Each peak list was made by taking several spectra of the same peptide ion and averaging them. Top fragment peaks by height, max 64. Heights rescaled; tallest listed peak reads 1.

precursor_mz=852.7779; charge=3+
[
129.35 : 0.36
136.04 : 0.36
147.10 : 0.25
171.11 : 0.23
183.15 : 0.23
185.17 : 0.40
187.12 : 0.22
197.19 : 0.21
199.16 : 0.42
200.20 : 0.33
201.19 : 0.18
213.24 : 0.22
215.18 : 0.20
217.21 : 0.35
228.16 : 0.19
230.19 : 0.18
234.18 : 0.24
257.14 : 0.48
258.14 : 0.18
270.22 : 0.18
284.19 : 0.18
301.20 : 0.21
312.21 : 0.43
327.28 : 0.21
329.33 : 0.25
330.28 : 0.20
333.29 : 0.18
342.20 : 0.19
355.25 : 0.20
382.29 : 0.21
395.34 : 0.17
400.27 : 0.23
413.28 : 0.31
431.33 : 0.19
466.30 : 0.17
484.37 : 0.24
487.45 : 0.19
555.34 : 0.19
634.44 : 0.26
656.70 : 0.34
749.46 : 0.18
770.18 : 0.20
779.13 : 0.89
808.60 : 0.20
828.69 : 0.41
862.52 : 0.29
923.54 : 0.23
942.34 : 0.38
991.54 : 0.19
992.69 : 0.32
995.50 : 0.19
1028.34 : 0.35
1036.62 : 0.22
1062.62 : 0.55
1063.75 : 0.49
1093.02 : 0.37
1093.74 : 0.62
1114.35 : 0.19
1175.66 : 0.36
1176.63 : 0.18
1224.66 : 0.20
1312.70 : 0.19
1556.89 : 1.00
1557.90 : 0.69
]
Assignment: DTLTAATGAVVPFHLSLLDEGDVSK
How sure: very high
Matched intensity: 52%; Backbone bonds with an ion: 17 of 24; Residues whose order the peaks leave open: D1-T2, G8-V10, P12-F13, S16-L17, E20-D22
Peak annotations: [(147.10, "y1"), (199.16, "b2-H2O"), (217.21, "b2"), (234.18, "y2"), (312.21, "b3-H2O"), (333.29, "y3"), (413.28, "b4-H2O"), (431.33, "b4"), (484.37, "b5-H2O"), (487.45, "y13+++ or y5-H2O"), (555.34, "b6-H2O"), (634.44, "y6"), (656.70, "y12++"), (749.46, "y7"), (770.18, "y14-H2O++"), (779.13, "y14++"), (828.69, "y15++"), (862.52, "y8"), (942.34, "y18++"), (992.69, "y19++"), (1028.34, "y20++"), (1062.62, "y10"), (1114.35, "y22++"), (1175.66, "y11"), (1176.63, "y11 isotope"), (1312.70, "y12"), (1556.89, "y14"), (1557.90, "y14 isotope")]

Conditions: Species: Zea mays. These are HCD spectra. Fragment tolerance: 0.5 m/z.